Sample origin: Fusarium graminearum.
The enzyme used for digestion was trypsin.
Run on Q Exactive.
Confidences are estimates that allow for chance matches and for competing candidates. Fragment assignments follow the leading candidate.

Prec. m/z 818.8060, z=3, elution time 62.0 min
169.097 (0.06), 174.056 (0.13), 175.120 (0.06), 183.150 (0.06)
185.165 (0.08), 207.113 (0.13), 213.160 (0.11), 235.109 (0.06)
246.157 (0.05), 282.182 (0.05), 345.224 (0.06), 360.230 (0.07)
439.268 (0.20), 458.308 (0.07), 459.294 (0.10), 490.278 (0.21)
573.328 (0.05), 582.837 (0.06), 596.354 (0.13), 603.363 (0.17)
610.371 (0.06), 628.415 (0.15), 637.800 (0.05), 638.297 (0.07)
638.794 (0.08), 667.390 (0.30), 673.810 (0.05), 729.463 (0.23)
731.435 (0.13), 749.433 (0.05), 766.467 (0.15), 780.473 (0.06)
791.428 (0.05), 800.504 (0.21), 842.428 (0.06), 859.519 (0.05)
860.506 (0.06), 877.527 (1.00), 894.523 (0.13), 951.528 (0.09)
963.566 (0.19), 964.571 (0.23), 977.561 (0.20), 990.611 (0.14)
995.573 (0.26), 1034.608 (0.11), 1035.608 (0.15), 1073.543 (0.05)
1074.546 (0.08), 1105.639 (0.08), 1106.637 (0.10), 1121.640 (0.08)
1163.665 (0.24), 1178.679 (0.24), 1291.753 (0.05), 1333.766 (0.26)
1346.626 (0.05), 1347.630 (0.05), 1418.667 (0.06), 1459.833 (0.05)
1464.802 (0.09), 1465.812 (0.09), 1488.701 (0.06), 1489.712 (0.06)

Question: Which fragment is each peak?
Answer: y4 = 459.294, y5 +H = 596.354, y7 +LA = 780.473, y8 +P = 877.527, y8^2+ = 439.268, y9 +L = 990.611, y10 +M = 1121.640, y11 +G = 1178.679, y12 +L = 1291.753, y14 +PA = 1459.833, b2 +VL = 213.160, b3 +F = 360.230, b5 +IH = 610.371, b6 +G = 667.390, b7 +V = 766.467, b8 +Q = 894.523, b9 +T = 995.573, b11 +PA = 1163.665, b13 +LG = 1333.766, b14 +M = 1464.802, y8-NH3 = 860.506, b9-H2O = 977.561, b11-H2O^2+ = 573.328, a2 = 185.165, internal PA = 169.097, internal PAL = 282.182, internal PLAHA = 490.278, internal PLAHAL = 603.363, b14 M+1 = 1465.812

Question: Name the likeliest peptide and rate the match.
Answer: VLFIHGVQTPALGMLPLAHALQK
Estimated probability: 99%